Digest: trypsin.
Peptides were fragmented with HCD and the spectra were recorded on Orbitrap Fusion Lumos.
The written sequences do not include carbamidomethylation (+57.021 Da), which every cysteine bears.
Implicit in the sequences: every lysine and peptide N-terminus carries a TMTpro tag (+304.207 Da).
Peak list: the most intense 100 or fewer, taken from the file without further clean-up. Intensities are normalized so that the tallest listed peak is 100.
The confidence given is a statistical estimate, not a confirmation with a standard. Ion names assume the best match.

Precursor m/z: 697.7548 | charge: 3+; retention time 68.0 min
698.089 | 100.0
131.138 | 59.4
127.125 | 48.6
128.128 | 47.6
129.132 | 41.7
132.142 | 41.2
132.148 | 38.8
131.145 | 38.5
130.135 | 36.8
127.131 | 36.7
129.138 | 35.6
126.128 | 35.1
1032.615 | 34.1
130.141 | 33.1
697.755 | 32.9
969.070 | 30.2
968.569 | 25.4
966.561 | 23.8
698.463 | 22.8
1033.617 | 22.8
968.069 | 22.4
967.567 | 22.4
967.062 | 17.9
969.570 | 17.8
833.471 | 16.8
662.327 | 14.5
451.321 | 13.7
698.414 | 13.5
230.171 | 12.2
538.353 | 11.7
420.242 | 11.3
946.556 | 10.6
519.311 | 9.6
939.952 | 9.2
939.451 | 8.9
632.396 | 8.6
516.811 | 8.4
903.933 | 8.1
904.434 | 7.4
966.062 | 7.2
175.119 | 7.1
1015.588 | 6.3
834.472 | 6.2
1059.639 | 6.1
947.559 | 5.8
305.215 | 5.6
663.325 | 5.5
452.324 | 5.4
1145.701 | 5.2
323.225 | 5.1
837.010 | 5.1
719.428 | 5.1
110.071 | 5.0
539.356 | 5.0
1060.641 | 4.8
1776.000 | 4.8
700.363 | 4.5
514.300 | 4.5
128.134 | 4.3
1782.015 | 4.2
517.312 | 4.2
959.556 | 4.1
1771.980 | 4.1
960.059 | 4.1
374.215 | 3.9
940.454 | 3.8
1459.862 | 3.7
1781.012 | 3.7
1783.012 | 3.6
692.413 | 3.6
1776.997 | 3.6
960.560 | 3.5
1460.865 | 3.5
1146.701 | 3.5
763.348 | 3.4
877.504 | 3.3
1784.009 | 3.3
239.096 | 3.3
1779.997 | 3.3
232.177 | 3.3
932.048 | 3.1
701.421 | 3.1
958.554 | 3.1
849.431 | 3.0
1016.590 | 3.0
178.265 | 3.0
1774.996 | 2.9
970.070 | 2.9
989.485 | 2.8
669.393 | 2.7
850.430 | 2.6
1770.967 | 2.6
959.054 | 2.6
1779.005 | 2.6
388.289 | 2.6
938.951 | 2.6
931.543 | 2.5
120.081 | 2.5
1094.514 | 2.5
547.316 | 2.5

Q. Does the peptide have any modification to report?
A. No, there is none to report.

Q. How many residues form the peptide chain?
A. 13 residues in total.

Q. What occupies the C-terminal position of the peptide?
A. It is arginine (R).

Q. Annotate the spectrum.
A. 175.119 -> y1 +R, 374.215 -> y3 +QA, 1032.615 -> y6 +PKE, 516.811 -> y6^2, 1145.701 -> y7 +I, 1459.862 -> y10 +SNL, 420.242 -> b1 +D, 519.311 -> b2 +V, 632.396 -> b3 +L, 719.428 -> b4 +S, 833.471 -> b5 +N, 946.556 -> b6 +L, 1059.639 -> b7 +I, 1015.588 -> y6-17, 701.421 -> b4-18, 697.755 -> precursor^3, 305.215 -> cleaved tag, 126.128 -> reporter, 127.125 -> reporter, 127.131 -> reporter, 128.128 -> reporter, 128.134 -> reporter, 129.132 -> reporter, 129.138 -> reporter, 130.135 -> reporter, 130.141 -> reporter, 131.138 -> reporter, 131.145 -> reporter, 132.142 -> reporter, 132.148 -> reporter, 517.312 -> y6^2 iso1, 834.472 -> b5 iso1, 947.559 -> b6 iso1, 1016.590 -> y6-17 iso1, 1033.617 -> y6 iso1, 1060.641 -> b7 iso1, 1146.701 -> y7 iso1, 1460.865 -> y10 iso1

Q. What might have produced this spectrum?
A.
1) DVLSNLIPKEQAR | very strong

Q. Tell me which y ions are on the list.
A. y1, y3, y6, y7 and y10.

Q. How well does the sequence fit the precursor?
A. The theoretical value, m/z 697.7521, yields a relative error of +3.9 ppm.